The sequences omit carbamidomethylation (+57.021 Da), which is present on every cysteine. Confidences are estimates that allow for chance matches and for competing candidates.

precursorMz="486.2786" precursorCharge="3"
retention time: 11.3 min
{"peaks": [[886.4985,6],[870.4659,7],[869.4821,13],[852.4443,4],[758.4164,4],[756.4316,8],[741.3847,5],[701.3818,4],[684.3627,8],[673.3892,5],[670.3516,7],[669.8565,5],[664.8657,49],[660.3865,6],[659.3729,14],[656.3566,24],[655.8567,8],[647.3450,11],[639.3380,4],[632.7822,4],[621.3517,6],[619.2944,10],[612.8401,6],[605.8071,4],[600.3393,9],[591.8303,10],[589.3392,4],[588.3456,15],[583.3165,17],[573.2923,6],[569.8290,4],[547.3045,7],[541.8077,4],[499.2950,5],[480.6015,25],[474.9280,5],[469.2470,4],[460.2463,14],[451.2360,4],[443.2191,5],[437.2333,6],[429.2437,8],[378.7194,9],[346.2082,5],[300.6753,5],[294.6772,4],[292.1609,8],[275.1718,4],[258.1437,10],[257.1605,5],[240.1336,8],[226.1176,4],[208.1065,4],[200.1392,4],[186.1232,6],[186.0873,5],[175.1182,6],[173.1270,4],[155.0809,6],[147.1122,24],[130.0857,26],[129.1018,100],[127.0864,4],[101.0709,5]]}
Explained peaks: 101.0709 (imm. Q), 129.1018 (y1-H2O), 130.0857 (y1-NH3), 147.1122 (y1), 186.0873 (int(NA)), 200.1392 (int(AK)), 257.1605 (y2-H2O), 258.1437 (y2-NH3), 275.1718 (y2), 292.1609 (b5-NH3++), 294.6772 (y5++), 300.6753 (b5++), 346.2082 (y3), 378.7194 (y7++), 429.2437 (y8++), 443.2191 (y4-NH3), 460.2463 (y4), 480.6015 (p-NH3+++), 499.2950 (b9++), 547.3045 (b10-H2O++), 583.3165 (b5-NH3), 588.3456 (y5), 591.8303 (b11++), 600.3393 (b5), 612.8401 (y11-NH3++), 621.3517 (y11++), 647.3450 (b12-NH3++), 655.8567 (b12++), 656.3566 (y12-NH3++), 659.3729 (y6), 664.8657 (y12++), 684.3627 (b6-NH3), 701.3818 (b6), 756.4316 (y7), 852.4443 (b8-NH3), 869.4821 (b8)
Match: KSIRDTPAKNAQK
Probability: 99%
Precursor error: -1.2 ppm; Intensity explained: 77%; Bonds covered: 10 of 12; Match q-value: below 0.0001; Source protein: Nucleophosmin (NPM1, P06748); Residues: 194-206; Precursor neutral mass: 1455.814 Da

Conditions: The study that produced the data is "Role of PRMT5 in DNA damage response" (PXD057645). Material from Homo sapiens was analysed. Digestion was done with trypsin. Tandem mass spectra were obtained on Orbitrap Exploris 240 by means of HCD fragmentation.